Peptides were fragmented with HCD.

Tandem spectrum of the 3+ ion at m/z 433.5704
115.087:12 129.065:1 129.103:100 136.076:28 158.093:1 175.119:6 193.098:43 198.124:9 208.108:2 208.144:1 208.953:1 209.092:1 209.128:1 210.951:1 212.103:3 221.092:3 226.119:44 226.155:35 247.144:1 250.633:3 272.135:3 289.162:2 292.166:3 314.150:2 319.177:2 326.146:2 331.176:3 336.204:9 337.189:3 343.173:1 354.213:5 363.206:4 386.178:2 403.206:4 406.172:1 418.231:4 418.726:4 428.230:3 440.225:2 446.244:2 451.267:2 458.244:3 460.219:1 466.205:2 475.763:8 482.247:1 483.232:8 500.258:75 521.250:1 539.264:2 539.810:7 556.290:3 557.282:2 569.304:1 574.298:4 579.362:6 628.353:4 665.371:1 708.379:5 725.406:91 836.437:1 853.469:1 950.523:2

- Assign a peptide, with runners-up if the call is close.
  GYKPQPKPNNR (0.99)

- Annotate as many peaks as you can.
  725.406  y6
500.258  y4
226.119  int PQ
193.098  a2
226.155  int KP
136.076  immonium Y
198.124  int PQ-CO
475.763  y8 2+
483.232  y4-NH3
539.810  y9 2+
175.119  y1
354.213  int KPQ
708.379  y6-NH3
418.726  y7-NH3 2+
574.298  b5
403.206  y3
363.206  y6 2+
628.353  y5
292.166  int YK
556.290  b5-H2O
428.230  b4-H2O
272.135  y2-NH3
221.092  b2
250.633  y4 2+
331.176  b3-H2O
212.103  int PN
289.162  y2
386.178  y3-NH3
451.267  int KPQP
950.523  y8
446.244  b4
326.146  int PNN
836.437  y7-NH3
482.247  y4-H2O
853.469  y7
158.093  y1-NH3

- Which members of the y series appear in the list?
  y1, y2, y3, y4, y5, y6, y7, y8 and y9.

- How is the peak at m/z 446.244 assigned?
  mz=446.244; ion=b4; description=the first 4 residues (GYKP), charge 1+